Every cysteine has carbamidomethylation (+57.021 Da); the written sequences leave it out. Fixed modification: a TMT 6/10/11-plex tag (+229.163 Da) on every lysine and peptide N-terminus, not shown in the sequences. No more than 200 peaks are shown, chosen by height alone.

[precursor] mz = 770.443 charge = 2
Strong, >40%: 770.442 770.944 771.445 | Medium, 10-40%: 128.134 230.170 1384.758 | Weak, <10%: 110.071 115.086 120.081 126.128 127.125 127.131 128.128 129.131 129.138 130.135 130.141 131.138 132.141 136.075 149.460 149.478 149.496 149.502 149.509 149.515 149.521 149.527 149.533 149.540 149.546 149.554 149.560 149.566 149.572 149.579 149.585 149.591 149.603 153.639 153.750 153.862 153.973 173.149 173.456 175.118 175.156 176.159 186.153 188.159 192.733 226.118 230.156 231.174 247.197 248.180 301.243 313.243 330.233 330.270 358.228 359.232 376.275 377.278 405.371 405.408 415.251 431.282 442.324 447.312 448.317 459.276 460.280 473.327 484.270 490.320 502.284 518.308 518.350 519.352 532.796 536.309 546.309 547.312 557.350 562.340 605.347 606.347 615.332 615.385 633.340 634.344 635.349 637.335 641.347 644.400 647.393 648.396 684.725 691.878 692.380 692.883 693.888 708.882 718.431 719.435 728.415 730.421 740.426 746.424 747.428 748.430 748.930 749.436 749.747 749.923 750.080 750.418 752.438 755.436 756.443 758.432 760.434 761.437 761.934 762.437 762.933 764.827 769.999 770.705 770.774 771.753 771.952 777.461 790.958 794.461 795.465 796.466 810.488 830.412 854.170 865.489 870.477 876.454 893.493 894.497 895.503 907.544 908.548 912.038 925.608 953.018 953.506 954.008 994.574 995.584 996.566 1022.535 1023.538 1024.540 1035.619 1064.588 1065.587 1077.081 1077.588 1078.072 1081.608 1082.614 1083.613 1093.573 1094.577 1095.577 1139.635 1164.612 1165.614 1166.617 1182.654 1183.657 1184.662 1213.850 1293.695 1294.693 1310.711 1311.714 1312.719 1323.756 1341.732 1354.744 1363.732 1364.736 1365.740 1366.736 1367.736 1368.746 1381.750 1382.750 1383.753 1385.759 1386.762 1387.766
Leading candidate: QTSSIFEAAK
Reliability: 99%
Modifications: only the fixed ones
Share of listed intensity explained: 80%
Cleavages seen: 9 of 9
Species: Homo sapiens
Residues the ladder does not order: none
Peaks accounted for: 376.275 -> y1, 447.312 -> y2, 518.350 -> y3, 647.393 -> y4, 794.461 -> y5, 907.544 -> y6, 994.574 -> y7, 1081.608 -> y8, 1182.654 -> y9, 358.228 -> b1, 459.276 -> b2, 546.309 -> b3, 633.340 -> b4, 746.424 -> b5, 893.493 -> b6, 1022.535 -> b7, 1093.573 -> b8, 1164.612 -> b9, 1064.588 -> y8-NH3, 532.796 -> y8-NH3²⁺, 615.332 -> b4-H2O, 728.415 -> b5-H2O, 330.233 -> a1, 431.282 -> a2, 518.308 -> a3, 605.347 -> a4, 718.431 -> a5, 761.437 -> prec-H2O²⁺, 761.934 -> prec-NH3²⁺, 770.442 -> prec²⁺, 120.081 -> imm(F), 230.170 -> cleaved tag, 126.128 -> reporter ion, 127.125 -> reporter ion, 127.131 -> reporter ion, 128.128 -> reporter ion, 128.134 -> reporter ion, 129.131 -> reporter ion, 129.138 -> reporter ion, 130.135 -> reporter ion, 130.141 -> reporter ion, 131.138 -> reporter ion, 132.141 -> reporter ion M+1, 231.174 -> cleaved tag M+1, 359.232 -> b1 M+1, 377.278 -> y1 M+1, 448.317 -> y2 M+1, 460.280 -> b2 M+1, 519.352 -> y3 M+1, 547.312 -> b3 M+1, 606.347 -> a4 M+1, 634.344 -> b4 M+1, 635.349 -> b4 M+2, 648.396 -> y4 M+1, 719.435 -> a5 M+1, 747.428 -> b5 M+1, 748.430 -> b5 M+2, 762.437 -> prec-NH3²⁺ M+1, 762.933 -> prec-NH3²⁺ M+2, 770.944 -> prec²⁺ M+1, 771.445 -> prec²⁺ M+2, 771.952 -> prec²⁺ M+3, 795.465 -> y5 M+1, 796.466 -> y5 M+2, 894.497 -> b6 M+1, 895.503 -> b6 M+2, 908.548 -> y6 M+1, 995.584 -> y7 M+1, 1023.538 -> b7 M+1, 1024.540 -> b7 M+2, 1065.587 -> y8-NH3 M+1, 1082.614 -> y8 M+1, 1083.613 -> y8 M+2, 1094.577 -> b8 M+1, 1095.577 -> b8 M+2, 1165.614 -> b9 M+1, 1166.617 -> b9 M+2, 1183.657 -> y9 M+1, 1184.662 -> y9 M+2

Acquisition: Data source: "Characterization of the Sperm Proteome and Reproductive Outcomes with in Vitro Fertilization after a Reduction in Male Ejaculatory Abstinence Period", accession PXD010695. Origin (species): Homo sapiens. Recorded for this sample: material: sperm from semen; clinical group: normal. The protein sample was treated with trypsin for digestion. Tandem mass spectra were obtained on Orbitrap Fusion by means of HCD fragmentation.